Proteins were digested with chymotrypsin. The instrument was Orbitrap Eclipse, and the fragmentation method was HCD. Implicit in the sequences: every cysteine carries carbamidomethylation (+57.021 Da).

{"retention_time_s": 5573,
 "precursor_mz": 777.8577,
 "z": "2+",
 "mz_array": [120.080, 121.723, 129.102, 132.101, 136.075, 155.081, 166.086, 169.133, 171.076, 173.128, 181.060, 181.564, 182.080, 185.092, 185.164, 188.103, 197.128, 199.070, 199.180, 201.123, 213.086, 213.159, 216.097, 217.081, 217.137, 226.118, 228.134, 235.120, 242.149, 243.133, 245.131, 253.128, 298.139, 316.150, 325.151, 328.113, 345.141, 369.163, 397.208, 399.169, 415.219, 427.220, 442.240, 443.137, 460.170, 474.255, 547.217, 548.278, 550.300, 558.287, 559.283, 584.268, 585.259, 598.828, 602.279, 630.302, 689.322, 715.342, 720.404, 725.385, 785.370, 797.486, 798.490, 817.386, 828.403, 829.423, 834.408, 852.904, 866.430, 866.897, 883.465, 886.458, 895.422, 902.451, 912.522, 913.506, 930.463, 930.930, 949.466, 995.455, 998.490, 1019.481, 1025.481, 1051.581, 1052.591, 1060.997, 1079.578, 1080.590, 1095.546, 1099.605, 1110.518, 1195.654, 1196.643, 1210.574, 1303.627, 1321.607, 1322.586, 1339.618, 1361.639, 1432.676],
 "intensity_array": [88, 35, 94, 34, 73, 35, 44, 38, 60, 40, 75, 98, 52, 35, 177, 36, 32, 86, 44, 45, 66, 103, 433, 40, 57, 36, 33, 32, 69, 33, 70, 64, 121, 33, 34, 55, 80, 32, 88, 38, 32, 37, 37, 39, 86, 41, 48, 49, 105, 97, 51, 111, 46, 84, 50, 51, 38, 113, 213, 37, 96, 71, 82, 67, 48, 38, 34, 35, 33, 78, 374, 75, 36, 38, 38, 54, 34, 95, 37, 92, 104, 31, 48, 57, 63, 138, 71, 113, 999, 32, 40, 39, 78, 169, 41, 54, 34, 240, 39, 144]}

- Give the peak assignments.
  1095.546 [y9]; 216.097 [b2]; 883.465 [y7]; 1339.618 [y11]; 720.404 [y6]; 1210.574 [y10]; 550.300 [y4]; 998.490 [y8]; 120.080 [imm F]; 199.070 [b2-NH3]; 460.170 [b4]; 345.141 [b3]; 136.075 [imm Y]; 213.086 [internal DP]; 328.113 [b3-NH3]; 1321.607 [y11-H2O]; 548.278 [y9^2+]; 166.086 [y1]; 443.137 [b4-NH3]; 442.240 [y7^2+]; 188.103 [a2]; 185.092 [internal DP-CO]; 1322.586 [y11-NH3]; 866.430 [y7-NH3]

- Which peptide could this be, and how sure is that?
  SQEDPDYGIRDLF, probability 99%

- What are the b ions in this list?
  b2, b3 and b4.